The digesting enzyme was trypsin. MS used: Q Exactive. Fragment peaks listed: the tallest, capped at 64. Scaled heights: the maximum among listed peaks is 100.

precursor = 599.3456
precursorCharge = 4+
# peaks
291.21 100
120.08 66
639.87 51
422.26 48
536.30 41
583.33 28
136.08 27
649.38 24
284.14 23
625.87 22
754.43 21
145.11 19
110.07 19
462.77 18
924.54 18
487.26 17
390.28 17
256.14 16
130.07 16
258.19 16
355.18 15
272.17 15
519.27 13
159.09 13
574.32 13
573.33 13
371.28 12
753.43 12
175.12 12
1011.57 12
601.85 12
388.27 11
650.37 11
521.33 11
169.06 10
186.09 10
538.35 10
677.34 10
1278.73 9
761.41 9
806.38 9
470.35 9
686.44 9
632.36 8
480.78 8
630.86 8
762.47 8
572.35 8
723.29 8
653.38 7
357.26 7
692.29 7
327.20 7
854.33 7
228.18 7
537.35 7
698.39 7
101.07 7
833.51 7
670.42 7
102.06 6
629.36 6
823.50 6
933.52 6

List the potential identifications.
(itraq4)-LLPAFHTPSGIPWALLNMK(itraq4) [confident]

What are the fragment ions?
110.07 immonium H | 120.08 immonium F | 145.11 cleaved tag | 159.09 immonium W | 256.14 internal PW-CO | 258.19 b1 | 284.14 internal PW | 291.21 y1 | 355.18 internal PWA | 371.28 b2 | 422.26 y2 | 462.77 b7^2 | 519.27 y3-NH3 | 536.30 y3 | 574.32 b10-H2O^2 | 583.33 b10^2 | 630.86 b11-H2O^2 | 632.36 y4-NH3 | 639.87 b11^2 | 649.38 y4 | 686.44 b5 | 762.47 y5 | 823.50 b6 | 833.51 y6 | 924.54 b7 | 1278.73 b11

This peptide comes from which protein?
Mannosyl-oligosaccharide 1,2-alpha-mannosidase IA (Man1a1, P45700), residues 314 to 332; the same sequence is also encoded elsewhere (other genes: 1).

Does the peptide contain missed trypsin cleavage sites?
None were missed.

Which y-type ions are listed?
y1, y2, y3, y4, y5 and y6.